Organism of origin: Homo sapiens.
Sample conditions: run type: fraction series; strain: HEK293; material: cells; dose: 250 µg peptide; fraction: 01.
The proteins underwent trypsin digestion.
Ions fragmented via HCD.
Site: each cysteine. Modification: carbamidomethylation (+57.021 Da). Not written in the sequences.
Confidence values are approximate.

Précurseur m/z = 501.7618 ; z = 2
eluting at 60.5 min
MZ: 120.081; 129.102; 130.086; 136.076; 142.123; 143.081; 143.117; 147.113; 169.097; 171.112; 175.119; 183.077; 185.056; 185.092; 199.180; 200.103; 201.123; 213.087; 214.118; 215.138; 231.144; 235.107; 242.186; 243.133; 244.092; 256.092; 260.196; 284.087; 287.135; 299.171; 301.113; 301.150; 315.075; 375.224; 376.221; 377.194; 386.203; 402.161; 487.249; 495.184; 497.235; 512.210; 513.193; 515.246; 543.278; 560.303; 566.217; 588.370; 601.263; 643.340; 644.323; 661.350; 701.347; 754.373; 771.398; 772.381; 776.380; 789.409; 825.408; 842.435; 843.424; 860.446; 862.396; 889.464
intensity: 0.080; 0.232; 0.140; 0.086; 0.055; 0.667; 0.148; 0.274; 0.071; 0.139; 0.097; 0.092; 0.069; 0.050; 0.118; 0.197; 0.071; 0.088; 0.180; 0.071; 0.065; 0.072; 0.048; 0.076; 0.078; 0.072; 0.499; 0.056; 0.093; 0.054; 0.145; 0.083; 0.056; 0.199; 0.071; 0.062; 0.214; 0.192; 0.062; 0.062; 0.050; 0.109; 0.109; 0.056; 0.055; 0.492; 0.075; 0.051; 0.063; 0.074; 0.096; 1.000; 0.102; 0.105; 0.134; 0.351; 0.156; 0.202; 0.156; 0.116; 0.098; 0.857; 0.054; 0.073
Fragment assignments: {"y1 +K": 147.113, "y2 +L": 260.196, "y3 +D": 375.224, "y5 +GQ": 560.303, "y6 +T": 661.350, "y7 +Q": 789.409, "y8 +A": 860.446, "b1 +(+43.01)-V": 143.081, "b2 +A": 214.118, "y1-H2O": 129.102, "y1-NH3": 130.086, "y2-H2O": 242.186, "y5-NH3": 543.278, "y6-H2O": 643.340, "y6-NH3": 644.323, "y7-H2O": 771.398, "y7-NH3": 772.381, "y7-H2O^2": 386.203, "y8-H2O": 842.435, "y8-NH3": 843.424, "int(AQ)": 200.103, "int(QD)": 244.092, "int(QTG)": 287.135, "int(GQD)": 301.113, "int(AQT)": 301.150, "int(TGQD)": 402.161}
Proposed peptide: (+43.01)-VAQTGQDLK
Reliability: 0.99
Formula: C41H71N13O16
Precursor mass error: -5.1 ppm
Share of listed intensity explained: 68%
Source protein: Translation initiation factor eIF2B subunit alpha (EIF2B1, Q14232)
Location: 259-267